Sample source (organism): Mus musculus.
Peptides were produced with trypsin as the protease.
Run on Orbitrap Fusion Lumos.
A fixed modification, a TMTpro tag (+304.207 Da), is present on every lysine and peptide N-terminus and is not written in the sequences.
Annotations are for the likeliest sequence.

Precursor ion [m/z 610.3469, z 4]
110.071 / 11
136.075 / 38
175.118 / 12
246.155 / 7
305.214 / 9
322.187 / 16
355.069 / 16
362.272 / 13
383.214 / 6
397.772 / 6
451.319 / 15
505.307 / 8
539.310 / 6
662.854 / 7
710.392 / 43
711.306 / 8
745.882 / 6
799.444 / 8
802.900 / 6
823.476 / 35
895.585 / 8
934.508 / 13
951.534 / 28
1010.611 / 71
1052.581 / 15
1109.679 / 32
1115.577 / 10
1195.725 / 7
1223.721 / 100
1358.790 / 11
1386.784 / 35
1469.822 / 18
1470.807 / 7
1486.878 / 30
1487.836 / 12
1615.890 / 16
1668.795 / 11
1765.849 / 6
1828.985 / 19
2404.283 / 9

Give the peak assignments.
imm. H = 110.071; imm. Y = 136.075; y1 = 175.118; y2 = 246.155; intact tag = 305.214; int LHA = 322.187; y3 = 383.214; b2(2+) = 397.772; y6 = 710.392; b9-H2O(2+) = 799.444; y7 = 823.476; b3 = 895.585; y8-NH3 = 934.508; y8 = 951.534; b4 = 1010.611; y9 = 1052.581; b5 = 1109.679; a6 = 1195.725; b6 = 1223.721; a7 = 1358.790; b7 = 1386.784; b8-H2O = 1469.822; b8-NH3 = 1470.807; b8 = 1487.836; b9 = 1615.890

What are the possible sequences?
GKTDVNYTQLVDLHAR (99%)

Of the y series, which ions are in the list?
y1, y2, y3, y6, y7, y8 and y9.

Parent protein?
Phospholipid hydroperoxide glutathione peroxidase GPX4 (Gpx4, O70325), residues 74 to 89 (shared; other genes: 1).